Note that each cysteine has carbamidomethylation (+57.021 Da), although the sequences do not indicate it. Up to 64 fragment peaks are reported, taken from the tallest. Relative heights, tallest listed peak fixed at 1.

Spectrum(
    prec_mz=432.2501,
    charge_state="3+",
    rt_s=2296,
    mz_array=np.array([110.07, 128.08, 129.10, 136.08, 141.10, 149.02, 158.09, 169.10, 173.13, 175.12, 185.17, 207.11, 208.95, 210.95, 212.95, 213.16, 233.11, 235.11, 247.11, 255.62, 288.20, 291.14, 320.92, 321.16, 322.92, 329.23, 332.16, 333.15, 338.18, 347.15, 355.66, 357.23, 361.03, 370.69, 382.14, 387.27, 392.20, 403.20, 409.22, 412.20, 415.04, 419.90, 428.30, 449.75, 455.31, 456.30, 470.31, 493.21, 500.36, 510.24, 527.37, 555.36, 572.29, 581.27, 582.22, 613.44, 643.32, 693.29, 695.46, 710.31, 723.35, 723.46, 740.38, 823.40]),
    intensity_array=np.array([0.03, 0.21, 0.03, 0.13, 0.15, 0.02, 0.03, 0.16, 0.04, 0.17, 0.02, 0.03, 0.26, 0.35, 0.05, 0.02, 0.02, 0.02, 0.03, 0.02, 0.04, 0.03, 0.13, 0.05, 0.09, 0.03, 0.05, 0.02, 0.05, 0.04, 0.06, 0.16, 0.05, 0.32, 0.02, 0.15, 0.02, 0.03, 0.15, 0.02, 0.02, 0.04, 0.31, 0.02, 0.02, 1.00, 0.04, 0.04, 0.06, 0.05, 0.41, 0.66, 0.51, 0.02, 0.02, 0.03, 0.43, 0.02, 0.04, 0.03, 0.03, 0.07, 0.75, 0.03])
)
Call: RSLVVPAYAYR (almost certain)
Chemical formula: C60H95N17O15
Mass error: +7.0 ppm
From protein: Sialidase-2 (NEU2, Q9Y3R4)
Residues: 172-182
Organism: Homo sapiens
Measured neutral mass: 1293.728 Da
Order not fixed by the main ion series: R1-L3
Peak identities: 175.12 = y1 | 338.18 = y2 | 409.22 = y3 | 572.29 = y4 | 643.32 = y5 | 740.38 = y6 | 370.69 = y6(2+) | 357.23 = b3 | 456.30 = b4 | 555.36 = b5 | 723.46 = b7 | 158.09 = y1-17 | 321.16 = y2-17 | 392.20 = y3-17 | 723.35 = y6-17 | 329.23 = a3 | 428.30 = a4 | 527.37 = a5 | 695.46 = a7 | 141.10 = PA-28 internal | 169.10 = PA internal | 185.17 = LV-28 internal | 207.11 = AY-28 internal | 213.16 = LV internal | 235.11 = AY internal | 332.16 = PAY internal | 403.20 = PAYA internal | 136.08 = immonium Y

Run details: Sample from Homo sapiens. The peptide ions were fragmented by HCD.